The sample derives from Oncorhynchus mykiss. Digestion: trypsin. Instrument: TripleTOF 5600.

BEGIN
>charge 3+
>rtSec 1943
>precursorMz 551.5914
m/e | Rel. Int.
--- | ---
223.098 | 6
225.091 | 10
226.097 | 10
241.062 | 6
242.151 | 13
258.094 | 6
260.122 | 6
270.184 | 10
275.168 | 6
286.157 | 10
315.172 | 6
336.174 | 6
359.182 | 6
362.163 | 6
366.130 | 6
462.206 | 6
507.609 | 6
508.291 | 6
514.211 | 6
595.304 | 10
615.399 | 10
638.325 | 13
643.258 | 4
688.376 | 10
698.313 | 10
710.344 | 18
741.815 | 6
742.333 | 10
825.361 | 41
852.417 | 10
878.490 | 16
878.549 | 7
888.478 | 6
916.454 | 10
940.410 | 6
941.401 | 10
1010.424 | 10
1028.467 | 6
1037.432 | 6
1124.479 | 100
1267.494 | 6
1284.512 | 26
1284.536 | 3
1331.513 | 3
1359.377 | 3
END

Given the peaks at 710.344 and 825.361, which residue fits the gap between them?
Measured gap 115.017 versus residue mass 115.027: a match to aspartate (D).

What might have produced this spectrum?
AVVVC(+57.02)PSDDDYKER 0.99

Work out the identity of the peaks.
b3 270.18, y8²⁺ 514.21, y5 710.34, y6 825.36, y7 940.41, y8-NH3 1010.42, y9 1124.48, y10-NH3 1267.49, y10 1284.51

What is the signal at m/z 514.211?
The peak at m/z 514.211 belongs to y8²⁺, i.e. the last 8 residues (SDDDYKER), charge 2+.

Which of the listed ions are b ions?
b3.

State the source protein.
Heterogeneous nuclear ribonucleoprotein U (LOC110521077, A0A8C7VE73), residues 528 to 541 (other genes whose proteins hold it: 3).